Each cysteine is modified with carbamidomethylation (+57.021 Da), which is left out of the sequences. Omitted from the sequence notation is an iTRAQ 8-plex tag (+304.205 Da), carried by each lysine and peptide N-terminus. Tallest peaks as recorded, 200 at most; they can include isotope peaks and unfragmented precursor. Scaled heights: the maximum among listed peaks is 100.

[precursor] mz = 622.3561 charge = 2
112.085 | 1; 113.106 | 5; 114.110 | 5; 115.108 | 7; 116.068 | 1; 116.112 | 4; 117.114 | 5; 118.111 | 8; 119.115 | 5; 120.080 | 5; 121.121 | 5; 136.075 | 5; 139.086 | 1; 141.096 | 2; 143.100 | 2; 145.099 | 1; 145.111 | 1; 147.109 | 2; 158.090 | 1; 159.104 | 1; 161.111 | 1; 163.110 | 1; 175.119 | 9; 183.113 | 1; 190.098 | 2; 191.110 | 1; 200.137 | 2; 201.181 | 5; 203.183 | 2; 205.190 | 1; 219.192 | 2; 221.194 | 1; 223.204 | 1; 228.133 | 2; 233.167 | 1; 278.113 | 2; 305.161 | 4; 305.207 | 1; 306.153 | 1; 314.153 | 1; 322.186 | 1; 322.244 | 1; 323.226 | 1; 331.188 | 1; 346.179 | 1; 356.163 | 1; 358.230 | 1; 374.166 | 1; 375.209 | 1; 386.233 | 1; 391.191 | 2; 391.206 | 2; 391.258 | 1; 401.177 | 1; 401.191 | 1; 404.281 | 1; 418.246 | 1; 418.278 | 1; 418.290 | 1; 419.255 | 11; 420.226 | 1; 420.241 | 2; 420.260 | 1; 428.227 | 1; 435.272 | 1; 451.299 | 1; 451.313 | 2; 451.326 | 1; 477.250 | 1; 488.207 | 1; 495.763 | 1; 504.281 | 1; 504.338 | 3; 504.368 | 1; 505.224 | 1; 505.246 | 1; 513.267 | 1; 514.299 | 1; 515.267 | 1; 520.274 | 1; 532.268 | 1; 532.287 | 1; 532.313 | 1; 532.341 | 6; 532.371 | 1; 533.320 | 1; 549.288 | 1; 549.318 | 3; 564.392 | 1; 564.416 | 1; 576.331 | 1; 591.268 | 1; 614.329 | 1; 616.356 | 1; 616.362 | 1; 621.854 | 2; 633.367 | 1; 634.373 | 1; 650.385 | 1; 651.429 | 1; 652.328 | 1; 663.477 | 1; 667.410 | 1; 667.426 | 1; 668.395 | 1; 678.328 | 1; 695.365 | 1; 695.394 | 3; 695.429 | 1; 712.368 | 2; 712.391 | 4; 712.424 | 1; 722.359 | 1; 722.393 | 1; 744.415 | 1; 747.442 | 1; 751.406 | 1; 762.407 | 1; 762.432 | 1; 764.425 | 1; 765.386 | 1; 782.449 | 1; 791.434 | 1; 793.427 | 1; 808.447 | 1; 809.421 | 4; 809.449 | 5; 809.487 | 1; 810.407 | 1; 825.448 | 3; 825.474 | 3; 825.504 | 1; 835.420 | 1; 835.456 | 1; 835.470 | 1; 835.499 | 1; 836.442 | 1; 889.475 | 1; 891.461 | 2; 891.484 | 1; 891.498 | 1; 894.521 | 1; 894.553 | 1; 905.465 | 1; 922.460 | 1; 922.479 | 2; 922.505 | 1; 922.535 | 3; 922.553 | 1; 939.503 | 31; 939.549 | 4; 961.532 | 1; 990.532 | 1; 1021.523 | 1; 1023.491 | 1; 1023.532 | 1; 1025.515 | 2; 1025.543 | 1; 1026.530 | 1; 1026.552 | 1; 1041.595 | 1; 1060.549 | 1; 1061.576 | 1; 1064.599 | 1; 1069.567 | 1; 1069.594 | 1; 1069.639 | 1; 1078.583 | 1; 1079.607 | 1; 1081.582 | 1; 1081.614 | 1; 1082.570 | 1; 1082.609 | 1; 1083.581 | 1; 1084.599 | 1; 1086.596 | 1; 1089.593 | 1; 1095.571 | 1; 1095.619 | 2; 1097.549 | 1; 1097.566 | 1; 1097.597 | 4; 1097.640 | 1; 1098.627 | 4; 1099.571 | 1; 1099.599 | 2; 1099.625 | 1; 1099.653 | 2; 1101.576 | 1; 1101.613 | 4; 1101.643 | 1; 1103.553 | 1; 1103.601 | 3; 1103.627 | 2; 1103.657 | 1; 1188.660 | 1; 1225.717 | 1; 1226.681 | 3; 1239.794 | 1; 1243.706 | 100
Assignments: {"1243.71": "parent", "419.26": "b1", "175.12": "y1", "118.11": "tag reporter", "115.11": "tag reporter", "532.34": "b2", "113.11": "tag reporter", "114.11": "tag reporter", "121.12": "tag reporter", "117.11": "tag reporter", "136.08": "Y immonium", "809.45": "b4", "119.12": "tag reporter", "116.11": "tag reporter", "305.16": "y2-NH3", "695.39": "b3", "922.54": "b5", "549.32": "y4", "504.34": "a2", "825.47": "y6", "712.37": "y5", "158.09": "y1-NH3", "322.19": "y2", "418.25": "y3-NH3", "435.27": "y3", "391.26": "a1", "420.26": "b1 iso1", "1069.59": "b6", "532.29": "y4-NH3", "695.37": "y5-NH3", "667.41": "a3", "791.43": "b4-H2O", "504.28": "LYNL internal", "808.45": "y6-NH3"}
Candidate peptides:
1. NLYNLFR [very high]
Error: -4.1 ppm | Share of listed intensity explained: 52% | Organism: Arachis hypogaea | Observed mass: 1242.698 Da | Order not shown by the fragments: none

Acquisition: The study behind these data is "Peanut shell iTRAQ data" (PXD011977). Sample source (organism): Arachis hypogaea. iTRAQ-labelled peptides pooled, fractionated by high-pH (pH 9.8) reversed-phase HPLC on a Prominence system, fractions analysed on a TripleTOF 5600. Sample conditions: run type: fraction series; material: shell; extract: high-pH reversed-phase peptide fraction; itraq channels: mixed treatment conditions. Enzymatic digestion was performed using trypsin. Spectrometer: TripleTOF 5600.